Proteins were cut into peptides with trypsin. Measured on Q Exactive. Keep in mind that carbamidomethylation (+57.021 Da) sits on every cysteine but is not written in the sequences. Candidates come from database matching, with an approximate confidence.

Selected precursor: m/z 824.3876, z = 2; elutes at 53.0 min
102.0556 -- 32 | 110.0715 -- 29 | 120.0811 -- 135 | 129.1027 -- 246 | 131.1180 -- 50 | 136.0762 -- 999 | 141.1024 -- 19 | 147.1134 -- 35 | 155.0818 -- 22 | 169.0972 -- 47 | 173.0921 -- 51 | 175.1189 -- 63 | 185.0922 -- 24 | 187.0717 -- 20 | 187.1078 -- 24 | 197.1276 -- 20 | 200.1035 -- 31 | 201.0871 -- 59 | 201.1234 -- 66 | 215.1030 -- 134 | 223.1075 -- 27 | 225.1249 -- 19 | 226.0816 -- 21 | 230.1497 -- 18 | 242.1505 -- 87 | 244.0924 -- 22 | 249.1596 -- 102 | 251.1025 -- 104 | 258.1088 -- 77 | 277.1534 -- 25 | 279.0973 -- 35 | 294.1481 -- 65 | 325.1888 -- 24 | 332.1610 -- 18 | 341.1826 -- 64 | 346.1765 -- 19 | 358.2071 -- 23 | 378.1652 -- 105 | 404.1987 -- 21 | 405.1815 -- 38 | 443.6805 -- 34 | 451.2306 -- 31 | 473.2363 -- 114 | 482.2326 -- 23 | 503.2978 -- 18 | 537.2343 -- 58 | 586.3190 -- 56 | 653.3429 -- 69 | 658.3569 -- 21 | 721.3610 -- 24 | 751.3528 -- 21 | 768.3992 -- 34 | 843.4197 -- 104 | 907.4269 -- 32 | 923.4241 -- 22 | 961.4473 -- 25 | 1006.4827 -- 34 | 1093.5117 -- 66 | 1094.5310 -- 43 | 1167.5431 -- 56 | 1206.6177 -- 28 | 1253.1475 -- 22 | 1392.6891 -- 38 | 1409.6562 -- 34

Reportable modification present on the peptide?
Yes. Modification list: oxidation on M13.

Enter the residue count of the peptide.
Number of residues: 14.

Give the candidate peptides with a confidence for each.
VDYLSYGEAIDQM(ox)K
Confidence: confident, 99%

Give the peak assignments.
147.1134: y1 +K
294.1481: y2 +M(ox)
537.2343: y4 +DQ
721.3610: y6 +AI
907.4269: y8 +GE
215.1030: b2 +VD
378.1652: b3 +Y
129.1027: y1-18
230.1497: y2-64
358.2071: y3-64
404.1987: y3-18
405.1815: y3-17
586.3190: y5-64
843.4197: y8-64
1006.4827: y9-64
473.2363: b4-18
1093.5117: b10-18
187.1078: a2
173.0921: internal-EA-28
187.0717: internal-GE
201.0871: internal-EA
201.1234: internal-LS
223.1075: internal-SY-28
244.0924: internal-DQ
249.1596: internal-YL-28
251.1025: internal-SY
258.1088: internal-GEA
277.1534: internal-YL
279.0973: internal-DY
102.0556: imm(E)
136.0762: imm(Y)